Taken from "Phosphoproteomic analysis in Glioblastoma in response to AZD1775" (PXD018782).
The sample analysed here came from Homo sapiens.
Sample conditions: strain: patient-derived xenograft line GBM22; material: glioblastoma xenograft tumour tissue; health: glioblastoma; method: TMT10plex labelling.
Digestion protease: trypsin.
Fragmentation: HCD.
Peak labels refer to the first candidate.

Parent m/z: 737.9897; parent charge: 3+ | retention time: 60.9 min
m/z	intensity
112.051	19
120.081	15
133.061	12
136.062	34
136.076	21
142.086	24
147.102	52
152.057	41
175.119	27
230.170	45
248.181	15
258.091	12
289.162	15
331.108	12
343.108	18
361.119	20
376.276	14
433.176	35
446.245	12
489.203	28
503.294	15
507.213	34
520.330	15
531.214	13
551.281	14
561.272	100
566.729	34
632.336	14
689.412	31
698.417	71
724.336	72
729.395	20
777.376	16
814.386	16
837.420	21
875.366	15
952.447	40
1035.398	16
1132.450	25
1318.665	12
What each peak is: y1+ +R = 175.12, y2+ +N = 289.16, y4+ +TI = 503.29, y5+ +E = 632.34, y6+ +Y(ph) = 875.37, y7+ +C(cam) = 1035.40, y8+ +P = 1132.45, y8++ = 566.73, b2+ +(tmt)-TD = 446.25, b3+ +D = 561.27, b4+ +Y = 724.34, b5+ +L = 837.42, b6+ +D = 952.45, internal PC(cam) = 258.09, immonium Y = 136.08, cleaved tag = 230.17
Match: (tmt)-TDDYLDQPC(cam)Y(ph)ETINR
Confidence: firm
Elemental formula: C88[13C]4H140N22[15N]O36PS
Precursor mass error: +3.5 ppm
Backbone bonds with an ion: 12 of 14
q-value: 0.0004
Organism: Homo sapiens
Neutral mass: 2210.947 Da
Order not shown by the fragments: T1-D2, T12-I13